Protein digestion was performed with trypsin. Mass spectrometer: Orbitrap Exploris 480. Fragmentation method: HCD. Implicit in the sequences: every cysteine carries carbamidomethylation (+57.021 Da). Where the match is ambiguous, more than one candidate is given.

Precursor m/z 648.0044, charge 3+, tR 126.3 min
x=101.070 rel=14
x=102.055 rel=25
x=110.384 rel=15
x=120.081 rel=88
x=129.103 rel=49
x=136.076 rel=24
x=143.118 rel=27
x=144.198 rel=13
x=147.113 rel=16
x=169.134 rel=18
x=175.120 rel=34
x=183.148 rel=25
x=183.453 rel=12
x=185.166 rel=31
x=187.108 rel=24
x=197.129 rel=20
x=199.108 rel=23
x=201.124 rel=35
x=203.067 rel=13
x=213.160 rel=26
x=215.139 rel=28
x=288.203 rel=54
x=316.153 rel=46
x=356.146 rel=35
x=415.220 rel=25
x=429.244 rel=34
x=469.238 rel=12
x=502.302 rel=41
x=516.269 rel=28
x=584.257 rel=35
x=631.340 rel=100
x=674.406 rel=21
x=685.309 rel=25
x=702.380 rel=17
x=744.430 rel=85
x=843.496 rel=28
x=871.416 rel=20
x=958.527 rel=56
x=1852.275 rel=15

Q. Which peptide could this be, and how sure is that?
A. SDLVTPEELDVIEDIVR
Probability: 99%
Runners-up: none in contention

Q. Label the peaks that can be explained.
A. 102.055 is imm E, 175.120 is y1, 203.067 is b2, 316.153 is b3, 356.146 is int PEE, 415.220 is b4, 502.302 is y4, 516.269 is b5, 584.257 is int PEELD, 631.340 is y5, 744.430 is y6, 843.496 is y7, 871.416 is b8, 958.527 is y8

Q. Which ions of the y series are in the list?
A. y1, y4, y5, y6, y7 and y8.